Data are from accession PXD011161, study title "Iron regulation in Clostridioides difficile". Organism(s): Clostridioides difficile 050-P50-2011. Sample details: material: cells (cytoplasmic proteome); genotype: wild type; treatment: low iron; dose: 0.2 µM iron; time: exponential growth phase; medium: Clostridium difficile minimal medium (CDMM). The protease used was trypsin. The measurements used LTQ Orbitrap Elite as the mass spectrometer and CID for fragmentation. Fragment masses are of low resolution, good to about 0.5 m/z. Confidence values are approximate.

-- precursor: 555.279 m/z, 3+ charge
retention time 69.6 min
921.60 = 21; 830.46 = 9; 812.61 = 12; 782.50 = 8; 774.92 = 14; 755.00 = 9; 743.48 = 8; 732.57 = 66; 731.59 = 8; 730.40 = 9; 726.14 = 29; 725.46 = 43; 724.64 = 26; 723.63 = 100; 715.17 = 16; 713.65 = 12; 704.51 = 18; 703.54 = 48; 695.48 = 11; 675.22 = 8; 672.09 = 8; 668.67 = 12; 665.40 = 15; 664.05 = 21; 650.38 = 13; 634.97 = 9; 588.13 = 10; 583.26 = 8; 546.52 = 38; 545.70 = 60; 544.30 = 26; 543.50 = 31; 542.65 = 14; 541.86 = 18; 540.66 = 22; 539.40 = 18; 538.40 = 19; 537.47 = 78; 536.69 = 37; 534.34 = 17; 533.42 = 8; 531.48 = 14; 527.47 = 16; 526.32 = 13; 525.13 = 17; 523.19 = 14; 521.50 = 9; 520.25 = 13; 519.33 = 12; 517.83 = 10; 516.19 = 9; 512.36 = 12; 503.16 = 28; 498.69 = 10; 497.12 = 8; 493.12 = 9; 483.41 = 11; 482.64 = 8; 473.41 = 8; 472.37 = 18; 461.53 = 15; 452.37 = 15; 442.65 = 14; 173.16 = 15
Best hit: SIDDLAQSMSLNIEK [98%]
Molecular formula: C69H118N18O27S | Backbone bonds with an ion: 6 of 14 | Protein match: Cd(2+)-exporting ATPase (copA_2, A0AB74R8D6) | Position in protein: 183-197 | Protein's organism: Clostridioides difficile | Neutral mass: 1662.815 Da
Peaks accounted for:
a2	173.16
y8²⁺	461.53
y4	503.16
b10²⁺ or y9²⁺	525.13
y12²⁺	675.22
y6	703.54
y6 iso1	704.51
y13-H2O²⁺	723.63
b7-H2O	725.46
y13²⁺	732.57
b7	743.48
b8	830.46
y8	921.60